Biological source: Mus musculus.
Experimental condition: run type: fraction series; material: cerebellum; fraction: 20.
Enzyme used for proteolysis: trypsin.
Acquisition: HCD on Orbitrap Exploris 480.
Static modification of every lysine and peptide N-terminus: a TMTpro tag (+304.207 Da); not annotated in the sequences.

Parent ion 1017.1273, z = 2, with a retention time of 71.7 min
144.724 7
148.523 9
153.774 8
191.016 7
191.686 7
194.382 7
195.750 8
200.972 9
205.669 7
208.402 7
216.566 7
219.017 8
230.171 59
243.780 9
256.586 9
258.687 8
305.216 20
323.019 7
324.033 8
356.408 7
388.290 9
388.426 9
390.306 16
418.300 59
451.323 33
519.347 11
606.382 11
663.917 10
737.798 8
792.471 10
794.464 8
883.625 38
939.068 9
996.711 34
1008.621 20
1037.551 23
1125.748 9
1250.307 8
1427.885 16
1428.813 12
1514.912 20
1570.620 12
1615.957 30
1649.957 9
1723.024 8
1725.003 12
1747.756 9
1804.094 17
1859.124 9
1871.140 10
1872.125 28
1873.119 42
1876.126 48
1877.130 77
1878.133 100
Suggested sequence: LTSTSNELKK (high)
Elemental formula: C71[13C]21H160N16[15N]6O27
Monoisotopic mass: 2032.2350 Da
Matched intensity: 36%
Cleavages seen: 9 of 9
Neutral mass: 2032.240 Da
Residues the ladder does not order: none
Assignments:
b1: 418.300
y2: 883.625
y3: 996.711
y1: 451.323
y9: 1615.957
b7: 1037.551
y8: 1514.912
parent-NH3²⁺: 1008.621
tag ion: 305.216
a1: 390.306
y7: 1427.885
b2: 519.347
b3: 606.382
y6²⁺: 663.917
y4: 1125.748
b5: 794.464